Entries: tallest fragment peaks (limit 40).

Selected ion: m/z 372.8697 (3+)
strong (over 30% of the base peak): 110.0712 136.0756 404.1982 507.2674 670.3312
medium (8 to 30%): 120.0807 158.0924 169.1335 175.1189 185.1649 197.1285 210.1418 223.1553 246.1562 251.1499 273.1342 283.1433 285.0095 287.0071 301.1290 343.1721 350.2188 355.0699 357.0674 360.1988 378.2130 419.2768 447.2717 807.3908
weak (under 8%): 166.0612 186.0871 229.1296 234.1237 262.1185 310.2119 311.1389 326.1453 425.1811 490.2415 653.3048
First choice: PVLHYFNAR
How sure: firm, 99%
Mods: none; Chemical formula: C53H77N15O12; Precursor error: -0.3 ppm; Backbone bonds with an ion: 7 of 8; Neutral mass: 1115.587 Da; Residues the ladder does not order: P1-V2
Ions assigned: y1 at 175.1189, y2 at 246.1562, y3 at 360.1988, y4 at 507.2674, y5 at 670.3312, y6 at 807.3908, y6++ at 404.1982, b2 at 197.1285, b3 at 310.2119, b4 at 447.2717, y1-NH3 at 158.0924, y2-NH3 at 229.1296, y3-NH3 at 343.1721, y4-NH3 at 490.2415, y5-NH3 at 653.3048, a2 at 169.1335, a4 at 419.2768, int NA at 186.0871, int LH-CO at 223.1553, int FN-CO at 234.1237, int LH at 251.1499, int FN at 262.1185, int HY-CO at 273.1342, int YF-CO at 283.1433, int HY at 301.1290, int YF at 311.1389, int VLH at 350.2188, int YFN at 425.1811, imm(H) at 110.0712, imm(F) at 120.0807, imm(Y) at 136.0756

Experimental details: Sample from Mus musculus. Experimental condition: material: liver tissue; health: tumour-adjacent tissue. Digestion of the proteins employed trypsin. Spectra from Orbitrap Fusion, fragmentation method HCD.